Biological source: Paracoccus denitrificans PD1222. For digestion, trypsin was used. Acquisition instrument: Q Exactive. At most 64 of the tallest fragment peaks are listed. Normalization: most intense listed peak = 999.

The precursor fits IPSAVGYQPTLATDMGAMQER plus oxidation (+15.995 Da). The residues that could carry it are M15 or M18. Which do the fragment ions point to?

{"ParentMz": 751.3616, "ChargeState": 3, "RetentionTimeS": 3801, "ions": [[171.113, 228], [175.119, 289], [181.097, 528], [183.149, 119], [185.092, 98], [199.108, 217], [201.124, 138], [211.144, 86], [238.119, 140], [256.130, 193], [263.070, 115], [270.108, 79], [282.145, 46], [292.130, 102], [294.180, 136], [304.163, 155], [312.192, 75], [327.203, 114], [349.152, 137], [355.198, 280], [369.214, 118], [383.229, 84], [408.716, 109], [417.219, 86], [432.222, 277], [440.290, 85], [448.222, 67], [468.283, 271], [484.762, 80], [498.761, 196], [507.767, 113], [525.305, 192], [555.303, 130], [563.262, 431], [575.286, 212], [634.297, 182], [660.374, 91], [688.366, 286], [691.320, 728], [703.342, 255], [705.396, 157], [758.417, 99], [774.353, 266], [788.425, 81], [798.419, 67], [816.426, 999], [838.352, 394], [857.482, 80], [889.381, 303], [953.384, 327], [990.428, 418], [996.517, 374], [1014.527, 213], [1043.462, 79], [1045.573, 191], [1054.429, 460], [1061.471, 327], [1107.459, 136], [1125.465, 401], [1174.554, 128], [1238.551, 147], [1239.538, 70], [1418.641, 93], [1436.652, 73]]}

The modification is on M15: IPSAVGYQPTLATDM[+15.9949]GAMQER. A modification at M15 accounts for y4 at 563.262, y5 at 634.297 and y6 at 691.320, whereas one at M18 does not.

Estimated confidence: very strong
Peak assignments:
  816.426 b8
  691.320 y6
  181.097 PT-H2O internal
  1054.429 y9
  563.262 y4
  990.428 y9-CH4SO
  1125.465 y10
  838.352 y7
  996.517 b10-H2O
  953.384 y8
  1061.471 y10-CH4SO
  889.381 y8-CH4SO
  175.119 y1
  688.366 b7
  355.198 PSAV internal
  432.222 y3
  468.283 b5
  774.353 y14-NH3++
  171.113 AV internal
  199.108 PT internal
  1014.527 b10
  575.286 PSAVGY internal
  256.130 PSA internal
  525.305 b6
  634.297 y5
  304.163 y2
  1238.551 y11
  238.119 PSA-H2O internal
  349.152 GYQ internal
  1107.459 y10-H2O
  294.180 PTL-H2O internal
  1174.554 y11-CH4SO
  183.149 a2
  369.214 b4
  263.070 DM[+15.9949] internal
  292.130 YQ internal
  185.092 PS internal
  1418.641 y13-H2O
  660.374 a7
  211.144 b2
  440.290 a5
  383.229 PTLA internal
  312.192 PTL internal
  1436.652 y13
  798.419 b8-H2O
  448.222 VGYQ internal